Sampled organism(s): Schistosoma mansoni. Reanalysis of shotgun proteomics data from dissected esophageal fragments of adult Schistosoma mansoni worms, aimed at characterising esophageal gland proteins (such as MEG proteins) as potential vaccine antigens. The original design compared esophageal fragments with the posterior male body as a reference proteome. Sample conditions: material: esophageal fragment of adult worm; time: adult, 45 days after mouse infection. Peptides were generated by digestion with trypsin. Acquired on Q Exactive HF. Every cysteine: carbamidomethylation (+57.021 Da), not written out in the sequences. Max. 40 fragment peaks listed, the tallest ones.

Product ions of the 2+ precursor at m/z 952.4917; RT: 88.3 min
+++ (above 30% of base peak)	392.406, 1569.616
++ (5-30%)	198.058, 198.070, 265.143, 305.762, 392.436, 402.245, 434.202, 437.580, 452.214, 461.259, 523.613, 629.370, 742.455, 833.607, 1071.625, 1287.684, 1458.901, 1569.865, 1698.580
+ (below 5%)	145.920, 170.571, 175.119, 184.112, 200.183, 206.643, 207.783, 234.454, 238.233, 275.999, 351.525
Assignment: (pyro)-QLGTSFSETEVINLLNR - fairly confident
Mods: cyclisation to pyroglutamate on the N-terminus
Formula: C83H134N22O29
Mass error: +0.1 ppm
From protein: Phenylalanine--tRNA ligase beta subunit (A0A3Q0KJB0)
Observed mass: 1902.969 Da
Fragment ions: 175.119 is y1 | 402.245 is y3 | 629.370 is y5 | 742.455 is y6 | 1071.625 is y9 | 1287.684 is y11 | 452.214 is b5-18